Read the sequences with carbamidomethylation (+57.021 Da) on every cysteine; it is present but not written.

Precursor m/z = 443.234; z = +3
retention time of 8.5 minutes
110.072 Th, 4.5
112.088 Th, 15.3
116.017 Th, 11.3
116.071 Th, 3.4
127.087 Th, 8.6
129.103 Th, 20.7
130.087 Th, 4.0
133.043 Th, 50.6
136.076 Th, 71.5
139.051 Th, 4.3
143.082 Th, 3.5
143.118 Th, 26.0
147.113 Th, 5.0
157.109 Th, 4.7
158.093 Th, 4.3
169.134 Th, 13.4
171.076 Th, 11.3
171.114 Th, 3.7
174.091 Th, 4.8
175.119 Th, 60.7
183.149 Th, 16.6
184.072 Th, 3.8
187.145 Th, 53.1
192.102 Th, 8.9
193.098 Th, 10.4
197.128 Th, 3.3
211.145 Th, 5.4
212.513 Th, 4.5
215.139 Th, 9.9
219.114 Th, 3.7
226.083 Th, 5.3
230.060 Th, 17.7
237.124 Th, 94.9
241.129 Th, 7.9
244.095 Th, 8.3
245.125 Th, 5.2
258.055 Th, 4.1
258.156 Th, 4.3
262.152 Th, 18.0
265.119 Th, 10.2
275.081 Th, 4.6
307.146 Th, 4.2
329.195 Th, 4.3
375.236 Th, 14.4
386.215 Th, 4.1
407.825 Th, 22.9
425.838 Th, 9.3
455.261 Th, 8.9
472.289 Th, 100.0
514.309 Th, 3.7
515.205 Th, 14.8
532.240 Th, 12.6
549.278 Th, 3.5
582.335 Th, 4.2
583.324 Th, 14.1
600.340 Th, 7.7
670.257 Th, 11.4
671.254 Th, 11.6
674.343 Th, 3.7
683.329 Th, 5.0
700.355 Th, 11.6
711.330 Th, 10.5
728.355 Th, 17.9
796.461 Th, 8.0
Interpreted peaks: y1 +R (175.119); y2 +S (262.152); y3 +I (375.236); y4 +P (472.289); y5 +Q (600.340); y7 +PV (796.461); b2 +CN (275.081); b4 +TR (532.240); b6 +PV (728.355); y1-18 (157.109); y1-17 (158.093); y2-17 (245.125); y4-17 (455.261); y5-18 (582.335); y5-17 (583.324); b2-17 (258.055); b4-17 (515.205); b6-17 (711.330); a1 (133.043); a6 (700.355); immonium R-17 (112.088)
Assignment: CNTRPVQPISR
Certainty: 99%
Competing matches: none
Modifications: only the fixed ones | Calculated mass: 1326.6827 Da | Source protein: Scleritin (I1VRM5) | Protein positions: 130-140

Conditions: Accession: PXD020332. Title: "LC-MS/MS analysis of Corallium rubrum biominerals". The sample material stems from Corallium rubrum. Conditions of this sample: material: axial skeleton; extract: soluble organic matrix (acetic acid soluble); setting: aquarium-cultured colonies, 18 °C seawater. The protease here was trypsin. The mass spectrometer was Q Exactive HF.